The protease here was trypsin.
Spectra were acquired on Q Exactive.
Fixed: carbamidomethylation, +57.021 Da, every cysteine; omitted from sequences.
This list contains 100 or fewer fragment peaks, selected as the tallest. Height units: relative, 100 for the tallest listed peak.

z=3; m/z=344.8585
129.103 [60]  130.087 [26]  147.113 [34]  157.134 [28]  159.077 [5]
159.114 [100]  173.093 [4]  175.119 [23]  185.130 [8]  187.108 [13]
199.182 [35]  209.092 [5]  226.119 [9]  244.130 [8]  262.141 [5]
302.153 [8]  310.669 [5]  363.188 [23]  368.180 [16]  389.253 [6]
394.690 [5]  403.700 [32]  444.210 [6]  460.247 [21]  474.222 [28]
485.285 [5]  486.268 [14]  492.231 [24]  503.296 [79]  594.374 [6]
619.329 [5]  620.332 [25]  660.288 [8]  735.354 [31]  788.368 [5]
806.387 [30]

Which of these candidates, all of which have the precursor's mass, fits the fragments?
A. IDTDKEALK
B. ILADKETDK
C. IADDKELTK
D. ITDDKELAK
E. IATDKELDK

ILADKETDK, option B.

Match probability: 0.99
Peak assignments: 147.11 [y1] | 262.14 [y2] | 363.19 [y3] | 492.23 [y4] | 620.33 [y5] | 310.67 [y5(2+)] | 735.35 [y6] | 368.18 [y6(2+)] | 806.39 [y7] | 403.70 [y7(2+)] | 460.25 [y8(2+)] | 129.10 [y1-H2O] | 130.09 [y1-NH3] | 244.13 [y2-H2O] | 173.09 [y3-H2O(2+)] | 474.22 [y4-H2O] | 302.15 [y5-NH3(2+)] | 394.69 [y7-H2O(2+)] | 199.18 [a2] | 157.13 [int. LA-CO] | 185.13 [int. LA] | 444.21 [int. ADKE]